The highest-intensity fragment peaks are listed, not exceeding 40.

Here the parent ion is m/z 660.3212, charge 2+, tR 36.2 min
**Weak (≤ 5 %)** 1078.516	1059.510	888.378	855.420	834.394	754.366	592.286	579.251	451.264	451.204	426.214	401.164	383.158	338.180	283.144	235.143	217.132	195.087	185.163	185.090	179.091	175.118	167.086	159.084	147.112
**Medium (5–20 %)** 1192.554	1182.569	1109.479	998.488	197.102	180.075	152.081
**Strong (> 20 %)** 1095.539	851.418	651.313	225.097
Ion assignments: {"y1": 175.12, "y2": 338.18, "y3": 451.26, "y6": 754.37, "y7": 851.42, "y7++": 426.21, "y8": 998.49, "y9": 1095.54, "y10": 1182.57, "b2": 225.10, "y7-NH3": 834.39, "y9-NH3": 1078.52, "b4-H2O": 451.20, "a2": 197.10, "precursor-H2O++": 651.31, "SP internal": 185.09, "PSSE internal": 401.16}
Sequences that fit:
1) HSPFPSSEIYR (0.99)
Mods: none | Molecular formula: C60H86N16O18 | Intensity explained: 81% | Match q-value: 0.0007 | Order not shown by the fragments: S6-E8

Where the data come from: organism=Arabidopsis thaliana. Digestion protease: trypsin.